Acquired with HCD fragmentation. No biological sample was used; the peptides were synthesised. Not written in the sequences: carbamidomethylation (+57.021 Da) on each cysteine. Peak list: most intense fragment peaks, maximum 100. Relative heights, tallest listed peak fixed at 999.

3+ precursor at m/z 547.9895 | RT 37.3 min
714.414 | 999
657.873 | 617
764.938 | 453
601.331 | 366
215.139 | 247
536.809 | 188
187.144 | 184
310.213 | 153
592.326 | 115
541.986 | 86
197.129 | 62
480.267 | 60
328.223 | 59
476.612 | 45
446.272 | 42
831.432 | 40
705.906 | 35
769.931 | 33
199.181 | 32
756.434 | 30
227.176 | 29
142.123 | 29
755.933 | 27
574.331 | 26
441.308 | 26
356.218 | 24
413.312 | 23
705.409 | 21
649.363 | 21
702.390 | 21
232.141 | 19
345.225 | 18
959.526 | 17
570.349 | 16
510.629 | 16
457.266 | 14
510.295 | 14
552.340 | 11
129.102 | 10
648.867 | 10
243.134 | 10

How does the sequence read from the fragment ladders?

With a charge of 3+, the precursor at m/z 547.9895 amounts to 1640.947 Da as a neutral molecule.

y series, C-terminal end first, starting from the mass of water plus a proton (19.018):
y2 232.141: +213.123 = possibly G + R, or N + V (order not shown)
y3 345.225: +113.084 = L/I
y4 446.272: +101.047 = T
y5 574.331: +128.059 = Q
y6 702.390: +128.059 = Q
y7 831.432: +129.042 = E
y8 959.526: +128.094 = K
Gap from the last y ion to MH+: 682.43 = residues left unassigned

b series, reading in from the N-terminus, initial value a proton (1.007):
b2 215.139: +214.132 = possibly L/I + T (order not shown)
b3 328.223: +113.084 = L/I
b4 441.308: +113.085 = L/I
b5 570.349: +129.041 = E

Joining the ladders at b 570.349 and y 959.526: 113.09 = L/I

Putting the steps together: [gap 214.132]LLELKEQQTL[gap 213.123]. This is not a full sequence. Each L may be isoleucine.

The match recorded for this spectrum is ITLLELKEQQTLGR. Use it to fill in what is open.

214.132 Da is IT, whose residues add up to 214.132.
213.123 Da is GR, whose residues add up to 213.123.
The whole peptide comes to 1640.946 Da, against 1640.947 measured.

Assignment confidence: 99%
Annotated peaks: 187.144 a2 | 197.129 b2-H2O | 199.181 internal LL-CO | 215.139 b2 | 227.176 internal LL | 232.141 y2 | 243.134 internal LE | 310.213 b3-H2O | 328.223 b3 | 345.225 y3 | 356.218 internal LLE | 413.312 a4 | 441.308 b4 | 446.272 y4 | 457.266 internal TLLE | 476.612 y12^3 | 480.267 y8^2 | 510.295 y13^3 | 510.629 y13^3 isotope | 536.809 y9^2 | 541.986 parent-H2O^3 | 552.340 b5-H2O | 570.349 b5 | 574.331 y5 | 592.326 y10-H2O^2 | 601.331 y10^2 | 648.867 y11-H2O^2 | 657.873 y11^2 | 702.390 y6 | 705.409 y12-H2O^2 | 705.906 y12-H2O^2 isotope | 714.414 y12^2 | 755.933 y13-H2O^2 | 756.434 y13-H2O^2 isotope | 764.938 y13^2 | 831.432 y7 | 959.526 y8